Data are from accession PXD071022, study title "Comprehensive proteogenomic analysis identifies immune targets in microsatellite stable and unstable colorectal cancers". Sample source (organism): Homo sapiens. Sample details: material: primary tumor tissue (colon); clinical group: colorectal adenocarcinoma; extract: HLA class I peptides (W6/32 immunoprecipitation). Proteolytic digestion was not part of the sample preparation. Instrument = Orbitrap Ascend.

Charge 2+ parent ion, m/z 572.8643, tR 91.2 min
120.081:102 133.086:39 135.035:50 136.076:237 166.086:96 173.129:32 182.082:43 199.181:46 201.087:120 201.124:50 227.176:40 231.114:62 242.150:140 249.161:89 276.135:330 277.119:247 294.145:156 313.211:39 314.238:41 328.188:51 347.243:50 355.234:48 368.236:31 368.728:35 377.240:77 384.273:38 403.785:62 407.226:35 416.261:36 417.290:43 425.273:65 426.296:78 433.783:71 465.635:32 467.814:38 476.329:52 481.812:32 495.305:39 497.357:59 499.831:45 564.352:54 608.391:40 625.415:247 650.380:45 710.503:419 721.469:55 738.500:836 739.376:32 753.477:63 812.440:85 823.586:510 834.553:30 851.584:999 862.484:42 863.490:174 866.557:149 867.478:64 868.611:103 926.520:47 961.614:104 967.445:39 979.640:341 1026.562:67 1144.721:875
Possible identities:
- RKVLQILQF - 0.99
Mods: none | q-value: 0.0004 | From protein: Neurobeachin-like protein 1 (NBEAL1, Q6ZS30) | Location: 1241-1249 | Species: Homo sapiens | Measured neutral mass: 1143.714 Da
Fragment ions:
y1 +F: 166.086
y2 +Q: 294.145
y3 +L: 407.226
b3 +RKV: 384.273
b4 +L: 497.357
b5 +Q: 625.415
b5++: 313.211
b6 +I: 738.500
b7 +L: 851.584
b7++: 426.296
b8 +Q: 979.640
y2-H2O: 276.135
y2-NH3: 277.119
b5-NH3: 608.391
b6-NH3: 721.469
b7-NH3: 834.553
b7-H2O++: 417.290
b8-NH3++: 481.812
a6: 710.503
a7: 823.586
precursor-NH3++: 564.352
precursor: 1144.721
IL-CO internal: 199.181
IL internal: 227.176
LQ internal: 242.150
LQI internal: 355.234
imm F: 120.081